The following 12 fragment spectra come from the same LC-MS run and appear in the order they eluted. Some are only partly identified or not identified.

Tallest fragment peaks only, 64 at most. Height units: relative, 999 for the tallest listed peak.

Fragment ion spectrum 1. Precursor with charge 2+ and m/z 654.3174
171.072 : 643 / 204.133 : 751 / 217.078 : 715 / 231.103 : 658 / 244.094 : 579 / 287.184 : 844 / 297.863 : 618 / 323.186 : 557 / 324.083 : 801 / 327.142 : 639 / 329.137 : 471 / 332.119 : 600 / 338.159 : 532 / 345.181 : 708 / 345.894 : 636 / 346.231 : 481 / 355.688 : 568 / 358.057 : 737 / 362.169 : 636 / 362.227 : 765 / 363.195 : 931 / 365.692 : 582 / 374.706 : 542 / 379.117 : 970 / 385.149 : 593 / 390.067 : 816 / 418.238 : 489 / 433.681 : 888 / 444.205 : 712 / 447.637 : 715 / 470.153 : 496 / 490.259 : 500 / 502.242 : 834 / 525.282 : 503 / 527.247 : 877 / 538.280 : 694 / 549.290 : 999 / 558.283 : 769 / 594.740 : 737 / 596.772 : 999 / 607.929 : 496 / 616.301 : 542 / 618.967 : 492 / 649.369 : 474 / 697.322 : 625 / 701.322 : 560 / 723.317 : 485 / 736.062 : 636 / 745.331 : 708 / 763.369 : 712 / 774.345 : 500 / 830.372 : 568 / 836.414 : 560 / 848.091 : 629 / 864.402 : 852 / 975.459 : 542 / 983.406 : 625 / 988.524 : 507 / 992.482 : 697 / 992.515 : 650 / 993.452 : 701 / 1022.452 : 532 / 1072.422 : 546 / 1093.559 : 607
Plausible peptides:
1. SEVQTDVSVDTK: almost certain, 98%
Elemental formula: C53H90N14O24
Protein's organism: Rattus norvegicus
Peak assignments: y3 +DTK = 363.20, y5 +SV = 549.29, y7 +DV = 763.37, y9 +QT = 992.48, b2 +SE = 217.08, b4 +VQ = 444.21, y3-H2O = 345.18, y9-NH3 = 975.46, b5-H2O = 527.25

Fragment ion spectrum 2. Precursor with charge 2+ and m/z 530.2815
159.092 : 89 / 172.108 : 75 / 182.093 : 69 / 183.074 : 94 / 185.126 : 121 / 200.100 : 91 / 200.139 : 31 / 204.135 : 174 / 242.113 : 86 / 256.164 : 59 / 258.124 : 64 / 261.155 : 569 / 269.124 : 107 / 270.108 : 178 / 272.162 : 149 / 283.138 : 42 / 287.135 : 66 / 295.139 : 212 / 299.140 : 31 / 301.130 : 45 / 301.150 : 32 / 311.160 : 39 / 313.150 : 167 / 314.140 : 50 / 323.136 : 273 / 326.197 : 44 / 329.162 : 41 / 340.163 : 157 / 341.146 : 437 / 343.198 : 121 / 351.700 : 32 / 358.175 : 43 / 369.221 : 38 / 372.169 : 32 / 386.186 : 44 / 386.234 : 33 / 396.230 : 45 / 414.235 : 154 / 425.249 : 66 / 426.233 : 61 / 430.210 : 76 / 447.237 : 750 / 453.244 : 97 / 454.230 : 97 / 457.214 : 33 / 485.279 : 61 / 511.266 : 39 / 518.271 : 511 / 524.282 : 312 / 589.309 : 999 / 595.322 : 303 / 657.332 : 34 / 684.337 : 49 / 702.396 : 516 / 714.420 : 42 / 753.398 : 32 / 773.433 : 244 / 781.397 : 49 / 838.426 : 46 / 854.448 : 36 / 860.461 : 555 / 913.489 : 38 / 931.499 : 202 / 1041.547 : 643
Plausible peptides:
1. QASALAAWGGK: almost certain, 99%
Elemental formula: C47H74N14O14
Protein's organism: Rattus norvegicus
Peak assignments: y2 +GK = 204.14, y3 +G = 261.16, y4 +W = 447.24, y5 +A = 518.27, y6 +A = 589.31, y7 +L = 702.40, y7^2 = 351.70, y8 +A = 773.43, y9 +S = 860.46, y10 +A = 931.50, b2 +QA = 200.10, b3 +S = 287.14, b4 +A = 358.18, y4-NH3 = 430.21, y10-H2O = 913.49, b2-H2O = 182.09, b2-NH3 = 183.07, b3-H2O = 269.12, b3-NH3 = 270.11, b4-H2O = 340.16, b4-NH3 = 341.15, b5-H2O = 453.24, b5-NH3 = 454.23, b6-H2O = 524.28, b7-H2O = 595.32, b8-H2O = 781.40, b9-H2O = 838.43, a2 = 172.11, internal-ALA = 256.16, internal-AW = 258.12, internal-SAL = 272.16, internal-WGG = 301.13, internal-AAW = 329.16, internal-ASAL = 343.20, internal-AWGG = 372.17, immonium W = 159.09

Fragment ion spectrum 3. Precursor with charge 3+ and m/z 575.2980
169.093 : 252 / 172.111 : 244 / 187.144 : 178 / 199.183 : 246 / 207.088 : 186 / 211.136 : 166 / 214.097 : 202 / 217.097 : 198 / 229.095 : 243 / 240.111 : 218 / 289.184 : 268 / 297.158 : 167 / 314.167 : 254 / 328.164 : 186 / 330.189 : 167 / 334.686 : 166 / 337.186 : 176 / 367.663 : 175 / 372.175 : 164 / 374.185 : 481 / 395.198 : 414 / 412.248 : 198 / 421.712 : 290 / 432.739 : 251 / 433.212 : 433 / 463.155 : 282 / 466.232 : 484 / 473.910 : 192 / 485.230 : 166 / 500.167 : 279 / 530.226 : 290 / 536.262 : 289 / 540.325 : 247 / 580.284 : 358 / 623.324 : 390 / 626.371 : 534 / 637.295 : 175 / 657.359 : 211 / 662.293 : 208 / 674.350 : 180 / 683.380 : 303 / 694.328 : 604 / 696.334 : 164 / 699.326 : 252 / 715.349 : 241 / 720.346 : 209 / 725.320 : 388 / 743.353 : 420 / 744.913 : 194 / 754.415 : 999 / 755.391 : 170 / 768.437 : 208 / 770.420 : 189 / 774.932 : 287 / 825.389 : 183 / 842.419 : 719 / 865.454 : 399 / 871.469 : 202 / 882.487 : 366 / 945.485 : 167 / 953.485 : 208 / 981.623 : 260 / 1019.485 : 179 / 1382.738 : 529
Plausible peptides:
1. (carb)-NAIHTYVQAGSHIAAK: about even, 55%
Peak assignments: y3 +AAK = 289.18, y6 +SHI = 626.37, y7 +G = 683.38, y8 +A = 754.42, y9 +Q = 882.49, y12^2 +TYV = 623.32, y13 +H = 1382.74, b2 +(carb)-NA = 229.10, b5 +IHT = 580.28, b6 +Y = 743.35, b6^2 = 372.18, b7 +V = 842.42, b7^2 = 421.71, y9-NH3 = 865.45, y9-H2O^2 = 432.74, y15-H2O^2 = 774.93, b7-NH3 = 825.39, a6 = 715.35

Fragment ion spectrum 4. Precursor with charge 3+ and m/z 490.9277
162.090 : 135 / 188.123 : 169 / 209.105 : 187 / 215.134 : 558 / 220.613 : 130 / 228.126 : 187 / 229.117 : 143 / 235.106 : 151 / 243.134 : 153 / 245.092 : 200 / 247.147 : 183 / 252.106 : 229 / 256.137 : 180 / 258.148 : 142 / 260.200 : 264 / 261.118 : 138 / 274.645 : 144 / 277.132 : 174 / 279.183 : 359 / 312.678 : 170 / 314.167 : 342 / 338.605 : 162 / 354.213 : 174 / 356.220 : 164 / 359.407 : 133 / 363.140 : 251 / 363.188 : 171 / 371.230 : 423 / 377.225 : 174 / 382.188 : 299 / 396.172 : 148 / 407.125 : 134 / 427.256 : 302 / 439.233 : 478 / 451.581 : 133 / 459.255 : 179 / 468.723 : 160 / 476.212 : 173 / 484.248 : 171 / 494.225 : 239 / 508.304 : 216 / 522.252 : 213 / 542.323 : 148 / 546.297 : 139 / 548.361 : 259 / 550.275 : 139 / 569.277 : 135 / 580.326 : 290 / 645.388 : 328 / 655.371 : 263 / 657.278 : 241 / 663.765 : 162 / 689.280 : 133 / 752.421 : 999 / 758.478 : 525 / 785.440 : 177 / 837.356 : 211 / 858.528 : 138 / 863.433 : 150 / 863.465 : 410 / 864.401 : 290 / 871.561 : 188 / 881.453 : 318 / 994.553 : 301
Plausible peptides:
1. YAEILEPFHPVR: almost certain, 99%
Elemental formula: C70H103N17O18
Protein's organism: Rattus norvegicus
Peak assignments: y4 = 508.30, y5 +F = 655.37, y6 +P = 752.42, y7 +E = 881.45, y8 +L = 994.55, b2 +YA = 235.11, y3-NH3 = 354.21, y7-H2O = 863.47

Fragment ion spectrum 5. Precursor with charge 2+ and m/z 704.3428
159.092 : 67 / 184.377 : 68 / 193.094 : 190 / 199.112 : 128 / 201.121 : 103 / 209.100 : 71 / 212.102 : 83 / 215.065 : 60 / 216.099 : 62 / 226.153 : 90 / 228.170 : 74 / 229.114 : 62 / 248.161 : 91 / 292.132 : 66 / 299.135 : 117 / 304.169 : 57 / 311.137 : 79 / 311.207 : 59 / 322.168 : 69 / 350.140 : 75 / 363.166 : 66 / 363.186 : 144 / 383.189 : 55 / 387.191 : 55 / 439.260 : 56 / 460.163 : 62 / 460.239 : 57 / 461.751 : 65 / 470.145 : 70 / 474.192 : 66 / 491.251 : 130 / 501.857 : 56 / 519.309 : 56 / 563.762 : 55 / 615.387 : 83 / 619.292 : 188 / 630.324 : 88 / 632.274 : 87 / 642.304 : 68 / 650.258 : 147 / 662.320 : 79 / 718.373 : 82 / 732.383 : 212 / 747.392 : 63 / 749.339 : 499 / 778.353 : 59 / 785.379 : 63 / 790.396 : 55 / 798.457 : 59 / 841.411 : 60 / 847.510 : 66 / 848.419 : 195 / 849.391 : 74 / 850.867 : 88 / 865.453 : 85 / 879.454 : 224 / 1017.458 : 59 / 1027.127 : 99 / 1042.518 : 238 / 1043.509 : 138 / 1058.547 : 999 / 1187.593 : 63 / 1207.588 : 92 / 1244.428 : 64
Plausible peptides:
1. GYEPLVSWEEAK: about even, 60%
Peak assignments: y5 = 662.32, y6 +S = 749.34, y7 +V = 848.42, y9 +PL = 1058.55, y10 +E = 1187.59, b3 +GYE = 350.14, y2-NH3 = 201.12, a2 = 193.09, immonium W = 159.09

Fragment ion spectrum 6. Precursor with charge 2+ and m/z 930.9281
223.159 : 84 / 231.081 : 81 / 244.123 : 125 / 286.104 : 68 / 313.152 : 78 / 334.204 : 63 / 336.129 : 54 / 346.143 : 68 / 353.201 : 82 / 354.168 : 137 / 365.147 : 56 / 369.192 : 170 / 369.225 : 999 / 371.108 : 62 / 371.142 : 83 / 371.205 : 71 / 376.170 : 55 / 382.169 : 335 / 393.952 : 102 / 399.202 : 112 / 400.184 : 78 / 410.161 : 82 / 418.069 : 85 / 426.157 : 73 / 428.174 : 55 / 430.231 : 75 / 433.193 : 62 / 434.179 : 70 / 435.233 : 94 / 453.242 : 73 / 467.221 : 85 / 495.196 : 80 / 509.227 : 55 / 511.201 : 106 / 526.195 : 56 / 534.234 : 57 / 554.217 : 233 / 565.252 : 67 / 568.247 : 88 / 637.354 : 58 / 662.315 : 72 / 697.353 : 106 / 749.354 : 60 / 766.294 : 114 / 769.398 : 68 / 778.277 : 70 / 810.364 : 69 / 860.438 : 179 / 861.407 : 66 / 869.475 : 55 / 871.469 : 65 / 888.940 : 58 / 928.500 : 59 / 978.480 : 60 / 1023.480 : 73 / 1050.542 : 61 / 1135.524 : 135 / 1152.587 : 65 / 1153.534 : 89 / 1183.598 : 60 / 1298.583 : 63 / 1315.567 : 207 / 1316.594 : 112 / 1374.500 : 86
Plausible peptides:
1. LGNNFYEYYVNDPPR: more likely than not, 80%
Peak assignments: y3 +PPR = 369.23, y6 +VND = 697.35, y7 +Y = 860.44, y8 +Y = 1023.48, b4 = 399.20, y4-NH3 = 467.22, y9-NH3 = 1135.52, y9-NH3^2 = 568.25, y10-NH3 = 1298.58, b4-NH3 = 382.17, a4 = 371.21

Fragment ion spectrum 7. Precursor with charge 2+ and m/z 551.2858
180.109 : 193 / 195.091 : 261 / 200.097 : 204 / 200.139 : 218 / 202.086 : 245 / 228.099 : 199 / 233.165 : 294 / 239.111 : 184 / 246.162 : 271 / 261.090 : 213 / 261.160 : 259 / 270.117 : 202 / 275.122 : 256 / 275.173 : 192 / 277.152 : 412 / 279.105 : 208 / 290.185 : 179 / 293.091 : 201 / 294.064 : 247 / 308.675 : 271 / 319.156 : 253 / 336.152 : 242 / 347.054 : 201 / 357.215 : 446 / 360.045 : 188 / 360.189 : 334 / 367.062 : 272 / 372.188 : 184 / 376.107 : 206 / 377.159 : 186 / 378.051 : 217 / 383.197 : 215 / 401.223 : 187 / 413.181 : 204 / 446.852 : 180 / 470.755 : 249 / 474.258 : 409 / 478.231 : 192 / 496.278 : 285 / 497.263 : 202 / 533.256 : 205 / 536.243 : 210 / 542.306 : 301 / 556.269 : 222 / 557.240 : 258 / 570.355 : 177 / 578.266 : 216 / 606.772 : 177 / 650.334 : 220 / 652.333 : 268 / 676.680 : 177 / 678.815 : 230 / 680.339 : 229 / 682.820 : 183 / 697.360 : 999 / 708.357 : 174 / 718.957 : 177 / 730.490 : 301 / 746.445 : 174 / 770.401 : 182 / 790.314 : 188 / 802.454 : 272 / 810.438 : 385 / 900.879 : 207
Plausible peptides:
1. SGFLSNLLGGH: more likely than not, 70%
Peak assignments: y3 +GGH = 270.12, y4 +L = 383.20, y7 +SNL = 697.36, y8 +L = 810.44, y7-NH3 = 680.34, y9-NH3^2 = 470.76

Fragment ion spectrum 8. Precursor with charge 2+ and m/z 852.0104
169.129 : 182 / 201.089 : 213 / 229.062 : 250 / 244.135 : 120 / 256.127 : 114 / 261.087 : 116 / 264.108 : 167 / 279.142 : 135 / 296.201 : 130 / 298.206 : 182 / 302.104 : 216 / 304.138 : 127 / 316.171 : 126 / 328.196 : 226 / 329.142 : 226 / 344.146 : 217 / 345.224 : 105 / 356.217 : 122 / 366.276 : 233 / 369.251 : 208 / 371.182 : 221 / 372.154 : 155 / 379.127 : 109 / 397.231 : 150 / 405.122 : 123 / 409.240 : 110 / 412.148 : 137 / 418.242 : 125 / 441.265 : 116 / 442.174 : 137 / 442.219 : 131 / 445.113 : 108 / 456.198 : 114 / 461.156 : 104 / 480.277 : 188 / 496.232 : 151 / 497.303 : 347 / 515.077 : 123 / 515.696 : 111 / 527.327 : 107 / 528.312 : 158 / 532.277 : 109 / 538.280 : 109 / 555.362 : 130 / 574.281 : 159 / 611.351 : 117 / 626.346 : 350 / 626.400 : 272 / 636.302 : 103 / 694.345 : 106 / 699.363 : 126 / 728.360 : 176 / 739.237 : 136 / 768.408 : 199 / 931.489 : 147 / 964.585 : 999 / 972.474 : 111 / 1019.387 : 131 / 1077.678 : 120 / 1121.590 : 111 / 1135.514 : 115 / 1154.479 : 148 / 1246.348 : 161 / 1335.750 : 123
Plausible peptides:
1. LALAQEILPQAPIAVR: more likely than not, 80%
Peak assignments: y3 +AVR = 345.22, y5 +PI = 555.36, y6 +A = 626.40, y9 +LPQ = 964.59, y10 +I = 1077.68, b4 = 369.25, b5 +Q = 497.30, b6 +E = 626.35, y3-NH3 = 328.20, b5-NH3 = 480.28, internal-AQE = 329.14, internal-EIL = 356.22

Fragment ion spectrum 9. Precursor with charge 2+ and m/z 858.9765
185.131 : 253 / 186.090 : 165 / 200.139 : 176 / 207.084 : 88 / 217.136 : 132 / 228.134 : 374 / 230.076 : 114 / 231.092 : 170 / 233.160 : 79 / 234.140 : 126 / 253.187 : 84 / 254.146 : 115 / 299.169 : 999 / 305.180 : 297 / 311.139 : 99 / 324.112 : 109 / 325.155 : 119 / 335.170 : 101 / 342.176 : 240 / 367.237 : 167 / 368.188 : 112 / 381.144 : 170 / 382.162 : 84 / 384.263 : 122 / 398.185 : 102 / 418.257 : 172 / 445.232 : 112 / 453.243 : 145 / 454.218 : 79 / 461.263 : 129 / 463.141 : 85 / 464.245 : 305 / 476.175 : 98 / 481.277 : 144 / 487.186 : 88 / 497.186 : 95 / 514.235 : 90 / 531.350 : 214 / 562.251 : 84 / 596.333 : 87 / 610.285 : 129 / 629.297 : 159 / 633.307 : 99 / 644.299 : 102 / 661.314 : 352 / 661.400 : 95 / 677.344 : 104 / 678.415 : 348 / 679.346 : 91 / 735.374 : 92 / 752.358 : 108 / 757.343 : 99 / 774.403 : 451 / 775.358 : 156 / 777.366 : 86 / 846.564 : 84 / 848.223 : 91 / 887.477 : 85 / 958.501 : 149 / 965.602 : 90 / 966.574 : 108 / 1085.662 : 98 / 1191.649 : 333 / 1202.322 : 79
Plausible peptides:
1. LANLNPESSLFIIASK: highly likely, 85%
Elemental formula: C78H129N19O24
Protein's organism: Rattus norvegicus
Peak assignments: y3 +ASK = 305.18, y5 +II = 531.35, y6 +F = 678.42, y11 = 1191.65, y11^2 = 596.33, b2 +LA = 185.13, b3 +N = 299.17, y6-NH3 = 661.40, b7-NH3 = 735.37, internal-NLN = 342.18, internal-PESSLF = 661.31

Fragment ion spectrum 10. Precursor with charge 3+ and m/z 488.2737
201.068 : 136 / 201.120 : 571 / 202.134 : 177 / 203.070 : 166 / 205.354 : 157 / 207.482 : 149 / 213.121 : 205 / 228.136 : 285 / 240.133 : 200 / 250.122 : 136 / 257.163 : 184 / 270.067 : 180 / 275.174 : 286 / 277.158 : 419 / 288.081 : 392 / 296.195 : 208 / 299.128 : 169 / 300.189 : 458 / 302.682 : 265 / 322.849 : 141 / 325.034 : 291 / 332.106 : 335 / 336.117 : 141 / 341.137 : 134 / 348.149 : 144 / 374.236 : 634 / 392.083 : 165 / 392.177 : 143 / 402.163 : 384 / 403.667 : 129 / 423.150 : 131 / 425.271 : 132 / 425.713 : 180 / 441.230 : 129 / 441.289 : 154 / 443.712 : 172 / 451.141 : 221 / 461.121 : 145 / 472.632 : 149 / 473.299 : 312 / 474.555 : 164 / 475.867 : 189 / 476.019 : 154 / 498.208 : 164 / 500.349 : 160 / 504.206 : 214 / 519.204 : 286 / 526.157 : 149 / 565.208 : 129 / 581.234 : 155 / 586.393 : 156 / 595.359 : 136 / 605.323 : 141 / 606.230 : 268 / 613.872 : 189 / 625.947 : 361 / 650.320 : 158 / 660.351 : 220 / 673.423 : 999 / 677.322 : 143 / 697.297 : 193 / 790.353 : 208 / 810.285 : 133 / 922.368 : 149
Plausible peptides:
1. YIDDGLISLVVQK: almost certain, 99%
Elemental formula: C67H111N15O21
Protein's organism: Rattus norvegicus
Peak assignments: y2 +QK = 275.17, y3 +V = 374.24, y5 +LV = 586.39, y6 +S = 673.42, b2 +YI = 277.16, b3 +D = 392.18, b6 +DGL = 677.32, y2-H2O = 257.16, y8-H2O^2 = 441.29, internal-DDG = 288.08

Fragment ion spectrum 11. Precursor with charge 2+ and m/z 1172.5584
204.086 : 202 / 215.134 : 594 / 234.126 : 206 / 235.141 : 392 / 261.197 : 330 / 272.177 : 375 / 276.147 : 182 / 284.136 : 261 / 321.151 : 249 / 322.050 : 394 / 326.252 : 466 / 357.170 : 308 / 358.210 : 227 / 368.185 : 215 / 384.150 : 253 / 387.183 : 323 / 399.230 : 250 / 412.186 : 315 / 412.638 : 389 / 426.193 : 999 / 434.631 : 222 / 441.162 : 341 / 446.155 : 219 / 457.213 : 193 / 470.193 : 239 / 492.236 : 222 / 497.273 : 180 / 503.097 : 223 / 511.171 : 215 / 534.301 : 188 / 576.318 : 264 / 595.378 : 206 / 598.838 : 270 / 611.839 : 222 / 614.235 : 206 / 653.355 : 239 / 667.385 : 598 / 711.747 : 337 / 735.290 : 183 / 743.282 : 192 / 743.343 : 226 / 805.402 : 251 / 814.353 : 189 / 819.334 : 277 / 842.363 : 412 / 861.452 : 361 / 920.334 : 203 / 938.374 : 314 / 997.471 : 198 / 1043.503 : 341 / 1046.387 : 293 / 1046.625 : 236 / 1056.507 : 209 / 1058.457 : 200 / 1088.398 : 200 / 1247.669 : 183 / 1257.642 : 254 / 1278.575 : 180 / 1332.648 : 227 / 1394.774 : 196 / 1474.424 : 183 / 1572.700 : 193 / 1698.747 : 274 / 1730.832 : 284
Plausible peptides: unassigned

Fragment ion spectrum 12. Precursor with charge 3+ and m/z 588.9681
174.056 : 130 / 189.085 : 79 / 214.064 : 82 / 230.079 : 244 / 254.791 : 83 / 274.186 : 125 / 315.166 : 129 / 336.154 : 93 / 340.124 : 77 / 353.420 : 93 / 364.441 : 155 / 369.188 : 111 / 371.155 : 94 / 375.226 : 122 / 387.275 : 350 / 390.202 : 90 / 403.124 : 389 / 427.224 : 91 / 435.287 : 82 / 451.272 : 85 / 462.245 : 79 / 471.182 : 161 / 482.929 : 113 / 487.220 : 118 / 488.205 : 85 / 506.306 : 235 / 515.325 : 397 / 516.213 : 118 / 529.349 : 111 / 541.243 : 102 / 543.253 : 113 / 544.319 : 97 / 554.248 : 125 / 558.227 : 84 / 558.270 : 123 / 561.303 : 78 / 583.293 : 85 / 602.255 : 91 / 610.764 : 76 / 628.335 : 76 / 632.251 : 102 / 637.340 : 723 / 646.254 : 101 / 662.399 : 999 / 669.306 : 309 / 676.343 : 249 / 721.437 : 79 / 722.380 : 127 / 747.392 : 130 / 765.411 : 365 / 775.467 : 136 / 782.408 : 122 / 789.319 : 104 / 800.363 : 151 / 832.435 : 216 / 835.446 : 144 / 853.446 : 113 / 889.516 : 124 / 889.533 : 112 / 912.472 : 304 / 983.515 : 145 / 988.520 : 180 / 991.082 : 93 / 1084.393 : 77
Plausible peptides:
1. SPDAVAQLAFQMAFLR: highly likely, 90%
Elemental formula: C80H125N21O22S
Protein's organism: Rattus norvegicus
Peak assignments: y4 = 506.31, y5 +M = 637.34, y6 +Q = 765.41, y7 +F = 912.47, y8 +A = 983.52, b4 = 371.16, b8 = 782.41, b9 +A = 853.45, b9-H2O = 835.45, parent-NH3^3 = 583.29

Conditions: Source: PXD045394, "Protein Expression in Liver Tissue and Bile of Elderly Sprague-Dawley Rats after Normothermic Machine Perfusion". organism=Rattus norvegicus. The proteins were cleaved with trypsin. The mass spectrometer used for acquisition was impact II.